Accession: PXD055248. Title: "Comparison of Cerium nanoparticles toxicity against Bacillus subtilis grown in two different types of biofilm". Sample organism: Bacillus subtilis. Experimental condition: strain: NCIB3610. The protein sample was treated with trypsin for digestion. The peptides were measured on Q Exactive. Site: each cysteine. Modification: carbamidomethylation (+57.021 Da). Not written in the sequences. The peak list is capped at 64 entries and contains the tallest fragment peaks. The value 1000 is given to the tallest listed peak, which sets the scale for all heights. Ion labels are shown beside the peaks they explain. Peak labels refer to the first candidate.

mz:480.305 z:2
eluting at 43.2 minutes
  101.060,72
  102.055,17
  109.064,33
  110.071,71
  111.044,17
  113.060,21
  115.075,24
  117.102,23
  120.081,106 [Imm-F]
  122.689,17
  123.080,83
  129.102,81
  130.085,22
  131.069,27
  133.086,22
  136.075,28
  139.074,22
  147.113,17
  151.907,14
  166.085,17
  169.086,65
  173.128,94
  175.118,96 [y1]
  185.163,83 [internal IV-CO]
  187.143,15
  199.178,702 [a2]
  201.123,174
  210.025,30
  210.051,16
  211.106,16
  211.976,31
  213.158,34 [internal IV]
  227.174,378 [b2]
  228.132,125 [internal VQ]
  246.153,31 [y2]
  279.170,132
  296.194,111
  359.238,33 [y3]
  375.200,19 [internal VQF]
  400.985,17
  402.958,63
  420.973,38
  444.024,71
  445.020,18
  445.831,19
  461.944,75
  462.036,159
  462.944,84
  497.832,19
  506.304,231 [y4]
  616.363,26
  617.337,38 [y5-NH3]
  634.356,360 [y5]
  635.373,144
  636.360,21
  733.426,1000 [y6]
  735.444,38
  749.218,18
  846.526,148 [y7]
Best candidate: IIVQFLAR
Match probability: 99%
Formula: C46H78N12O10
Intensity explained: 61%
Protein: Polyketide synthase PksM (pksM, P40872)
Position in protein: 4143-4150
Precursor neutral mass: 958.595 Da
Order not shown by the fragments: none